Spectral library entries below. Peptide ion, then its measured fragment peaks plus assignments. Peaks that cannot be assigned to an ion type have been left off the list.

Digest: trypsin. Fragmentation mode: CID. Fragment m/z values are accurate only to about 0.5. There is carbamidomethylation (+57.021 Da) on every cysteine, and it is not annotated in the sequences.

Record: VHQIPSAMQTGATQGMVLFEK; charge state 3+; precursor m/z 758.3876
365.24 ... 217 <b3>
423.31 ... 357 <y3>
478.40 ... 297 <b4>
536.38 ... 440 <y4>
537.38 ... 155 <y4 13C>
547.45 ... 275 <b10(2+)>
566.93 ... 187 <b11-H2O(2+)>
575.78 ... 162 <b11(2+)>
582.07 ... 197 <y11-H2O(2+)>
602.55 ... 201 <b12-H2O(2+)>
611.53 ... 449 <b12(2+)>
635.44 ... 252 <y5>
820.24 ... 392 <b16(2+)>
823.47 ... 886 <y7>
824.52 ... 386 <y7 13C>
841.20 ... 152 <y16-H2O(2+)>
860.69 ... 240 <b17-H2O(2+)>
864.51 ... 299 <b8>
869.73 ... 793 <b17(2+)>
898.69 ... 311 <y17(2+)>
917.24 ... 256 <b18-H2O(2+)>
926.30 ... 999 <b18(2+)>
951.57 ... 468 <y8>
952.55 ... 169 <y8 13C>
992.62 ... 186 <b9>
999.79 ... 478 <b19(2+)>
1052.64 ... 502 <y9>
1053.63 ... 199 <y9 13C>
1162.61 ... 161 <y11-H2O>
1180.63 ... 231 <y11>
Match confidence: 99%

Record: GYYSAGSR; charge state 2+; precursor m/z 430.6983
136.06 ... 179 <Y immonium>
175.07 ... 79 <y1>
193.08 ... 339 <a2>
221.08 ... 184 <b2>
262.16 ... 27 <y2>
301.19 ... 47 <y3-H2O>
390.27 ... 43 <y4>
459.28 ... 36 <y5-H2O>
471.12 ... 116 <b4>
477.22 ... 753 <y5>
478.23 ... 72 <y5 13C>
524.14 ... 148 <b5-H2O>
525.17 ... 24 <b5-H2O 13C>
542.17 ... 151 <b5>
543.19 ... 32 <b5 13C>
622.28 ... 108 <y6-H2O>
623.40 ... 27 <y6-H2O 13C>
640.31 ... 999 <y6>
641.42 ... 130 <y6 13C>
Match confidence: 99%